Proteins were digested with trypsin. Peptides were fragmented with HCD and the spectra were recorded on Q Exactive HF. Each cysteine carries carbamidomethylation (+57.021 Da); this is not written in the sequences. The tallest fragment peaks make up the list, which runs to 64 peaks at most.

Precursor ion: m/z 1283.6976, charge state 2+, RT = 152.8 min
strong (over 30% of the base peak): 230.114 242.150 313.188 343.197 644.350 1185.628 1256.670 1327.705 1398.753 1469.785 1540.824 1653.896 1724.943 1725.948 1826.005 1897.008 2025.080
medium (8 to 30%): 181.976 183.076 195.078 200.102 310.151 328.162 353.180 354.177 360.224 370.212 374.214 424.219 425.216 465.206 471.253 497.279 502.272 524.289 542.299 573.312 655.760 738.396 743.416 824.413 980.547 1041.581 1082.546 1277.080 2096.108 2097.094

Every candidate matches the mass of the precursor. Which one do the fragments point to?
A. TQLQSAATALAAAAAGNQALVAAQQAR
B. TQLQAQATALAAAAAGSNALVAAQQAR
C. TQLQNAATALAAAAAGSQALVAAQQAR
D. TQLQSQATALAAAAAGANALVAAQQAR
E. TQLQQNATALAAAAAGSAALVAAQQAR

B (TQLQAQATALAAAAAGSNALVAAQQAR).

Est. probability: 99%
Interpreted peaks:
200.102 internal QA
230.114 b2
242.150 internal QL
313.188 internal LQA
328.162 internal QAQ
343.197 b3
374.214 y3
471.253 b4
502.272 y4
524.289 b5-H2O
542.299 b5
573.312 y5
644.350 y6
743.416 y7
824.413 b8-H2O
1041.581 y10
1185.628 y12
1256.670 y13
1327.705 y14
1398.753 y15
1469.785 y16
1540.824 y17
1653.896 y18
1724.943 y19
1725.948 y19+i
1826.005 y20
1897.008 y21
2025.080 y22
2096.108 y23
2097.094 y23+i